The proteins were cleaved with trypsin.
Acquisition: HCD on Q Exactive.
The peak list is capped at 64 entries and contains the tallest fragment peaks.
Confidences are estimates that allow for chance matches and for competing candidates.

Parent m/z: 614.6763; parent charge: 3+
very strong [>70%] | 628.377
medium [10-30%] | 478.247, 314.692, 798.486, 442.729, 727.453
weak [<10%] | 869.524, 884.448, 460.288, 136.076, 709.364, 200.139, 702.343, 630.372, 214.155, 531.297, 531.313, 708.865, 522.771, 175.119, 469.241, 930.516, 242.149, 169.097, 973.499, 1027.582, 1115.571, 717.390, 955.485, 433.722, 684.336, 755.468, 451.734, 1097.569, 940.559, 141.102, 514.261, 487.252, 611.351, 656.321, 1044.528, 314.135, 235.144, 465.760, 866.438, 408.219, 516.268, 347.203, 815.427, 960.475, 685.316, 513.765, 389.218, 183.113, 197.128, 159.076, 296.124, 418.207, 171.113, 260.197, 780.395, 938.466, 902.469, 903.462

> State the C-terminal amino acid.
R, that is, arginine.

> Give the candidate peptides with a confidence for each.
QIFPDTLSAAAVPAITAR (confidence 99%)

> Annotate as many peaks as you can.
internal-PA-28 141.10, internal-SA 159.08, internal-PA 169.10, internal-AV 171.11, y1 175.12, internal-VP 197.13, a2 214.16, b2 242.15, internal-PDT-18 296.12, internal-PDT 314.14, y6^2+ 314.69, y3 347.20, b3 389.22, y4 460.29, b4-17 469.24, y6-17 611.35, y6 628.38, b6-18 684.34, b6-17 685.32, b6 702.34, y7 727.45, y8 798.49, b7 815.43, y9 869.52, b8-18 884.45, b8 902.47, y10 940.56, b9-18 955.49, b9 973.50, y11 1027.58, b10 1044.53, b11-18 1097.57, b11 1115.57